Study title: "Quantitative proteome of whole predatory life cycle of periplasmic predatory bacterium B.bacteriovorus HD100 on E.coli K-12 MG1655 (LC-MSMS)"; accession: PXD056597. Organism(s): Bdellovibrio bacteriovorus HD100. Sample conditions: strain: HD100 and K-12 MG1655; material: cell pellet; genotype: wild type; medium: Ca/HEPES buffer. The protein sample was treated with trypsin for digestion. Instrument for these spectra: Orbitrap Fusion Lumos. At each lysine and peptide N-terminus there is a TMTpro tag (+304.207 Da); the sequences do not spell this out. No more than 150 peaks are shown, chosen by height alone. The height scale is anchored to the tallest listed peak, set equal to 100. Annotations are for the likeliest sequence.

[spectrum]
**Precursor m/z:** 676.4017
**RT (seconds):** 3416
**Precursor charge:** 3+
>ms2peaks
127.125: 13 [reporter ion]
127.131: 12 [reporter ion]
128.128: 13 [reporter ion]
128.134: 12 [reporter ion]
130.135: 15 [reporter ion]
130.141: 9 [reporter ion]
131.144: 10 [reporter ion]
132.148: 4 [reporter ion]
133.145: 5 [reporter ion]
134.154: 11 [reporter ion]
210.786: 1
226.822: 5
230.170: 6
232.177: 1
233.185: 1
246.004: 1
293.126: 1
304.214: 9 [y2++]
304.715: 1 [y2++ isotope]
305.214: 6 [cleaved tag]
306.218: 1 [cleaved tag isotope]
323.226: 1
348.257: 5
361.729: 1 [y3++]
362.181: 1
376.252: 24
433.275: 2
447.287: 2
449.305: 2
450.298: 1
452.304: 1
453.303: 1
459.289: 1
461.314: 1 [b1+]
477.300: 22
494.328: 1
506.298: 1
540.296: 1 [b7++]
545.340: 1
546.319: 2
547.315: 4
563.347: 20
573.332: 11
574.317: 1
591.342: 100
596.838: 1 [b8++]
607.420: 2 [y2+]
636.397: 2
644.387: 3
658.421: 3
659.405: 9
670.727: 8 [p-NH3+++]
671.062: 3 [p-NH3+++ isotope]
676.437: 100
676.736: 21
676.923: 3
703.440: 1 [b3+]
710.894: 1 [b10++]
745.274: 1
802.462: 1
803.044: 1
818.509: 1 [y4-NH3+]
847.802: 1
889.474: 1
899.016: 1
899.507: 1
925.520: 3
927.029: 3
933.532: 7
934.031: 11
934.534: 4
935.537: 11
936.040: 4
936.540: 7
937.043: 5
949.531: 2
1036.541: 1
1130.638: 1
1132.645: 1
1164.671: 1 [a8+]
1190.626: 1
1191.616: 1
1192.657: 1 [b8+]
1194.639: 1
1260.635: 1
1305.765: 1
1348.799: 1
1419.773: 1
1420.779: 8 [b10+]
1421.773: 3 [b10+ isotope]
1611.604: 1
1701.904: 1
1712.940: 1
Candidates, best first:
  RIESSMAIIDKR (good, 90%)
Modifications: only the fixed ones | Matched intensity: 26% | Backbone bonds with an ion: 6 of 11 | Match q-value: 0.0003 | Species: Bdellovibrio bacteriovorus | Measured neutral mass: 2026.183 Da